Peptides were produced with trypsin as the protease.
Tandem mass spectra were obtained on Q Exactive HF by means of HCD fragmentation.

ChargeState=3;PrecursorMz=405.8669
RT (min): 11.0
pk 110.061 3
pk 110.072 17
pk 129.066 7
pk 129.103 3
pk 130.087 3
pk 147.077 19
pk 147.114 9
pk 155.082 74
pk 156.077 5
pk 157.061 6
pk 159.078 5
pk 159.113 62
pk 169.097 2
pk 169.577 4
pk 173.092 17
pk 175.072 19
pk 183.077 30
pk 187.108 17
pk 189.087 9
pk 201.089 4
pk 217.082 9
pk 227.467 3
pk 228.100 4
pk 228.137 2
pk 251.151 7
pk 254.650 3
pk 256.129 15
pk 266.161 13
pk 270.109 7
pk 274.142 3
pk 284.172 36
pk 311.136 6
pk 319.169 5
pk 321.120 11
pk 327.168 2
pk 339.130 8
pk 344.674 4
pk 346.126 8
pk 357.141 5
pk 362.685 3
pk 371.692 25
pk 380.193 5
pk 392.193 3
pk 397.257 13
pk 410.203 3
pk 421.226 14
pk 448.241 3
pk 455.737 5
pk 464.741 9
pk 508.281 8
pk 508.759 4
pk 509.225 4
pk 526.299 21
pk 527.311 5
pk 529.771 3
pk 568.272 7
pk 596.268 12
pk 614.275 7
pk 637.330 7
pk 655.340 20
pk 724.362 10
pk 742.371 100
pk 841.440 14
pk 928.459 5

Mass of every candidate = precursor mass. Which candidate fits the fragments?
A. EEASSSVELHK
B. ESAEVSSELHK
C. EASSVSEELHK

C, i.e. EASSVSEELHK.

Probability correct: 99%
Fragment ions: [(742.37, "y6"), (159.11, "SV-28 internal"), (284.17, "y2"), (183.08, "b2-18"), (371.69, "y6^2"), (526.30, "y4"), (655.34, "y5"), (147.08, "SS-28 internal"), (175.07, "SS internal"), (173.09, "a2"), (187.11, "SV internal"), (110.07, "immonium H"), (256.13, "SSV-18 internal"), (421.23, "y7^2"), (841.44, "y7"), (266.16, "y2-18"), (397.26, "y3"), (724.36, "y6-18"), (189.09, "SE-28 internal"), (217.08, "SE internal"), (147.11, "y1"), (464.74, "y8^2"), (508.28, "y4-18"), (346.13, "SEE internal"), (251.15, "LH internal"), (637.33, "y5-18"), (270.11, "b3-18"), (157.06, "SS-18 internal"), (159.08, "AS internal"), (380.19, "ELH internal"), (357.14, "b4-18"), (455.74, "y8-18^2"), (319.17, "y5-18^2"), (928.46, "y8"), (201.09, "b2"), (274.14, "SSV internal"), (130.09, "y1-17"), (254.65, "y4-18^2"), (129.10, "y1-18"), (362.69, "y6-18^2"), (169.10, "SV-18 internal")]